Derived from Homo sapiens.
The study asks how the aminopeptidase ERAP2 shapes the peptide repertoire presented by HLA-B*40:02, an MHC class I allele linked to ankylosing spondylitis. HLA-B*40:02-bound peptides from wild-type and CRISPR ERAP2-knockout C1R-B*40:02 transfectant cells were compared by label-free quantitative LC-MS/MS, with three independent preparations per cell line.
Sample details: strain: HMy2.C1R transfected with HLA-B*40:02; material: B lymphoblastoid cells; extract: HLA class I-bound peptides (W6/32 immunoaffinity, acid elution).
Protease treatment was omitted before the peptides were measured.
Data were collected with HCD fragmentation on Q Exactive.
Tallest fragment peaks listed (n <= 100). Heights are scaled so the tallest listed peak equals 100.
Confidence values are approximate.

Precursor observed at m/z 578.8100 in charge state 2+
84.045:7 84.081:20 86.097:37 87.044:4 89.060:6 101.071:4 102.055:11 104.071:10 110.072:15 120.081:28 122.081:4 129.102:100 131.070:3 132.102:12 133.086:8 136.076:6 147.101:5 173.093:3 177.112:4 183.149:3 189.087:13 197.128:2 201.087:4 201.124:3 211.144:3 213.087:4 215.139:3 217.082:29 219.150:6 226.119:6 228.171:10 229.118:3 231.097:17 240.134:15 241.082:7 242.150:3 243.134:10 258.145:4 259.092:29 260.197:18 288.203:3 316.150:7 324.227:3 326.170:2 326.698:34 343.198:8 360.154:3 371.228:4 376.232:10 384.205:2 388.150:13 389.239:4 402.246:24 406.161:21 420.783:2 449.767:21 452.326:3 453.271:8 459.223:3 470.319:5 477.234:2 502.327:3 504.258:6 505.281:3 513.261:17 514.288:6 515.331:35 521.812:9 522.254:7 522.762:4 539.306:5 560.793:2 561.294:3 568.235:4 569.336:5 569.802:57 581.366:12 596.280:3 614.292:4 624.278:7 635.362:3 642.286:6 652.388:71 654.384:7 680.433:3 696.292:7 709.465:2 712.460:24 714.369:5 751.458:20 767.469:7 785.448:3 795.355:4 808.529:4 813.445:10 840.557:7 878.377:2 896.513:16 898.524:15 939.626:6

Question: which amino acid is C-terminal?
Leucine or isoleucine (L/I).

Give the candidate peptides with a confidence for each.
EEFVHINRL [very strong, 99%]

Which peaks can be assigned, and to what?
imm. E-H2O: 84.045
imm. L/I: 86.097
a_1: 102.055
imm. H: 110.072
imm. F: 120.081
y_1: 132.102
a_2: 231.097
b_2-H2O: 241.082
b_2: 259.092
y_2: 288.203
y_5(2+): 326.698
y_6(2+): 376.232
FVH internal: 384.205
b_3-H2O: 388.150
y_3: 402.246
b_3: 406.161
y_7(2+): 449.767
b_8-H2O(2+): 504.258
y_8-H2O(2+): 505.281
b_8(2+): 513.261
y_8(2+): 514.288
y_4: 515.331
precursor-H2O(2+): 569.802
a_5: 614.292
b_5-H2O: 624.278
y_5-NH3: 635.362
b_5: 642.286
y_5: 652.388
y_6: 751.458
y_7: 898.524
Probably mixed in: SEVKPILEKL, charge 2, m/z 578.35; its peaks: b_2 217.082, y_2 260.197, b_3 316.150, y_3 389.239, y_4 502.327, b_6 654.384, y_6 712.460, b_7 767.469, y_7 840.557, b_8 896.513, y_8 939.626